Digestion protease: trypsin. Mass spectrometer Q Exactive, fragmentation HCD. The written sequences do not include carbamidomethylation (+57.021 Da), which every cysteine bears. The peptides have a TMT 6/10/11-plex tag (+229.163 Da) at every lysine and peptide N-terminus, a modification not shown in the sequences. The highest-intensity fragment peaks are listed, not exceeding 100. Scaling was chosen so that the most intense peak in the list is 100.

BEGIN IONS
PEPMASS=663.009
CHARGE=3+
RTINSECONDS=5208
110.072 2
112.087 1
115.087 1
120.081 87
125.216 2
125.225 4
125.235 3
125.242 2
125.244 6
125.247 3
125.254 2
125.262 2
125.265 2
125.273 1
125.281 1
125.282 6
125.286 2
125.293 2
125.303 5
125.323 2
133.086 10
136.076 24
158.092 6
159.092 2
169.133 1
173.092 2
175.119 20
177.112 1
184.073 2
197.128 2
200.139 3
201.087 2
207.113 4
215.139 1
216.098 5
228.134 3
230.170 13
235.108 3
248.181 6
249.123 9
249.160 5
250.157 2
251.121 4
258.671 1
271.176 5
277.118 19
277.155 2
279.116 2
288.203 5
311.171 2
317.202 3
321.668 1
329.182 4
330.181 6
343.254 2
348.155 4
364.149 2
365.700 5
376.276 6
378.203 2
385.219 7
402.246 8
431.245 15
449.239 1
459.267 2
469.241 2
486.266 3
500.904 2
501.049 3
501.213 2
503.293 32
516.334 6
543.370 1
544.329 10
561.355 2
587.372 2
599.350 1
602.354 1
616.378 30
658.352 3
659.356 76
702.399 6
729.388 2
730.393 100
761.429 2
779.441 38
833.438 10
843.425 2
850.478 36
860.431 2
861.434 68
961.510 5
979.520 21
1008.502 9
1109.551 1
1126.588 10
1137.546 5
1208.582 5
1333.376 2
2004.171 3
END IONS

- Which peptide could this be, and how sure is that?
  SNIDAMFEAYITNLR
Match probability: 0.99

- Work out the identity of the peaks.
  imm(R-NH3) (112.09) | imm(F) (120.08) | imm(Y) (136.08) | y1-NH3 (158.09) | int EA-CO (173.09) | y1 (175.12) | int IT-H2O (197.13) | int NI-CO (200.14) | int EA (201.09) | int AY-CO (207.11) | int IT (215.14) | int TN (216.10) | int NI (228.13) | cleaved tag (230.17) | int AY (235.11) | int FE-CO (249.12) | int YI-CO (249.16) | int MF-CO (251.12) | y2-NH3 (271.18) | int FE (277.12) | int YI (277.16) | int MF (279.12) | y2 (288.20) | int ITN-H2O (311.17) | b1 (317.20) | int ITN (329.18) | int FEA (348.16) | int EAY (364.15) | int YIT (378.20) | y3-NH3 (385.22) | y3 (402.25) | b2 (431.25) | int AYIT (449.24) | y4-NH3 (486.27) | y4 (503.29) | a3 (516.33) | b3 (544.33) | y5-NH3 (599.35) | y5 (616.38) | b4 (659.36) | a5 (702.40) | b5 (730.39) | y6-H2O (761.43) | y6 (779.44) | a6 (833.44) | b6-H2O (843.43) | y7 (850.48) | b6 (861.43) | y8-H2O (961.51) | y8 (979.52) | b7 (1008.50) | a8 (1109.55) | y9 (1126.59) | b8 (1137.55) | b9 (1208.58)

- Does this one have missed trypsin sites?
  Zero.

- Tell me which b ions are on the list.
  b1, b2, b3, b4, b5, b6, b7, b8 and b9.